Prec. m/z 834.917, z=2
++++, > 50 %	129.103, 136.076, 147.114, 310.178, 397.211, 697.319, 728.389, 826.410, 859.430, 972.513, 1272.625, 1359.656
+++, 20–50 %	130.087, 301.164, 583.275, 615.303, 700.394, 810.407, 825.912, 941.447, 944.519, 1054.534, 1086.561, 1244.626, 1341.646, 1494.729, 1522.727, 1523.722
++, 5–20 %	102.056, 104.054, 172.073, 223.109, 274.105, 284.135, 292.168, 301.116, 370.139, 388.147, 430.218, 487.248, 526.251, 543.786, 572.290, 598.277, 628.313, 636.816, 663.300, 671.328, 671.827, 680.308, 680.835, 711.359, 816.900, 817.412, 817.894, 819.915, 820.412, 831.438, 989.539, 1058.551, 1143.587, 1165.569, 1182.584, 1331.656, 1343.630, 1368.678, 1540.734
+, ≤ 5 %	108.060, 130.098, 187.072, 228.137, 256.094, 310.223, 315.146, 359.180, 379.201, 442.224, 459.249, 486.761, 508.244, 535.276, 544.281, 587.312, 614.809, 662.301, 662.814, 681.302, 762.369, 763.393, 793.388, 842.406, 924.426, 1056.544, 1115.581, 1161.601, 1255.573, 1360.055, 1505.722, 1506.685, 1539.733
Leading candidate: SGRWQIMINGESYK
Confidence in the match: 99%
Mods: none
Calculated mass: 1667.8090 Da
Protein: Adenylyl-sulfate reductase subunit alpha (aprA, A0A4P6HRV0)
Residues: 158-171
Ion assignments: y1 = 147.114, y2 = 310.178, y3 = 397.211, y4 = 526.251, y5 = 583.275, y6 = 697.319, y7 = 810.407, y8 = 941.447, y9 = 1054.534, y10 = 1182.584, y11 = 1368.678, b3 = 301.164, b4 = 487.248, b5 = 615.303, b6 = 728.389, b7 = 859.430, b7(2+) = 430.218, b8 = 972.513, b8(2+) = 486.761, b9 = 1086.561, b9(2+) = 543.786, b10 = 1143.587, b10(2+) = 572.290, b11 = 1272.625, b11(2+) = 636.816, b12 = 1359.656, b13 = 1522.727, y1-H2O = 129.103, y1-NH3 = 130.087, y2-H2O = 292.168, y3-H2O = 379.201, y4-H2O = 508.244, y8-NH3 = 924.426, y10-NH3 = 1165.569, b3-NH3 = 284.135, b5-NH3 = 598.277, b6-NH3 = 711.359, b7-NH3 = 842.406, b12-H2O = 1341.646, b12-H2O(2+) = 671.328, a4 = 459.249, a5 = 587.312, a6 = 700.394, a7 = 831.438, a8 = 944.519, a10 = 1115.581, a11 = 1244.626, a12 = 1331.656, a13 = 1494.729, p-H2O(2+) = 825.912, p-NH3(2+) = 826.410, NG internal = 172.073, GE internal = 187.072, IN internal = 228.137, GES-H2O internal = 256.094, GES internal = 274.105, NGE internal = 301.116, WQ internal = 315.146, NGES internal = 388.147, imm(E) = 102.056, imm(M) = 104.054, imm(Y) = 136.076, b12-H2O(2+)+i = 671.827, b13+i = 1523.722

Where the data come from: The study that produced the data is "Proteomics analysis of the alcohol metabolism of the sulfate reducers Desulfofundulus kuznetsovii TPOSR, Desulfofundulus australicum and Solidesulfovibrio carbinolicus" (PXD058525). The sample: material: cells; genotype: wild type; treatment: electron donor: ethanol; dose: 20 mM; medium: sulfate basal medium with cobalt and vitamin B12; time: mid-exponential phase. Protease for the digest: trypsin. Measured on Orbitrap Exploris 480 (HCD).